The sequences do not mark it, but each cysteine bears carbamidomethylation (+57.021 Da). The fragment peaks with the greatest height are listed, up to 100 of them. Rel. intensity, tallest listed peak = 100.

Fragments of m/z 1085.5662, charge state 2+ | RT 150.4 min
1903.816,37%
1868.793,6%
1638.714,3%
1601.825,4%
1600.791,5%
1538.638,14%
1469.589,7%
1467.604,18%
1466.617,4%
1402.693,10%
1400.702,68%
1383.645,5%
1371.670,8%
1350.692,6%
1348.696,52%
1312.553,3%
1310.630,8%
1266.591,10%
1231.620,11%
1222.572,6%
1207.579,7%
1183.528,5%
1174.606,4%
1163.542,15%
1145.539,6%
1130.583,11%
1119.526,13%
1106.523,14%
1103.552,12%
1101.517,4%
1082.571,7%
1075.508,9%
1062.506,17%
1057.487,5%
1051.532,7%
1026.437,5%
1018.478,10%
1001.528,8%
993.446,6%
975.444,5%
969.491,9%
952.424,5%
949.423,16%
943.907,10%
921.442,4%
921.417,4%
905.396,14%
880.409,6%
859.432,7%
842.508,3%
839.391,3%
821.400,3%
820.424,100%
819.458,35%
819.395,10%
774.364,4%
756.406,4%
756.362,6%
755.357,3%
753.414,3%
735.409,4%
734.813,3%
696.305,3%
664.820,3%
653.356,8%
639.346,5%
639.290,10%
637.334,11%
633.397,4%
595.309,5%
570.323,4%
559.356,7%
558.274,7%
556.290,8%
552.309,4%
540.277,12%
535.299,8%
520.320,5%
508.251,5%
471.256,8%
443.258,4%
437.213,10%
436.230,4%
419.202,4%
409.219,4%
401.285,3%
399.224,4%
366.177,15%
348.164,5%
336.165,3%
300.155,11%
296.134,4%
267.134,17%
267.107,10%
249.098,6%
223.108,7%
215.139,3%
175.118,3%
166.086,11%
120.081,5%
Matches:
- ATQGLVSIPEGGGDVNINTVTK (low)
Peak identities:
  443.258 a5
  471.256 b5
  552.309 b6-H2O
  570.323 b6
  639.346 b7-H2O
  753.414 b8-NH3
  1174.606 y12
  1400.702 y14

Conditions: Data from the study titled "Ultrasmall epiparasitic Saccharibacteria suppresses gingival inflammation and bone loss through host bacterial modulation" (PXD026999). The sample was obtained from Schaalia odontolytica. Cells grown 24 h in BHI; SDS boiling, freeze-thaw and washes to purify cell walls; mutanolysin release of cell wall proteins; FASP trypsin digestion; C18 cleanup; nanoLC-MS/MS on Orbitrap Fusion. Digestion: trypsin. Acquisition was done on Orbitrap Fusion.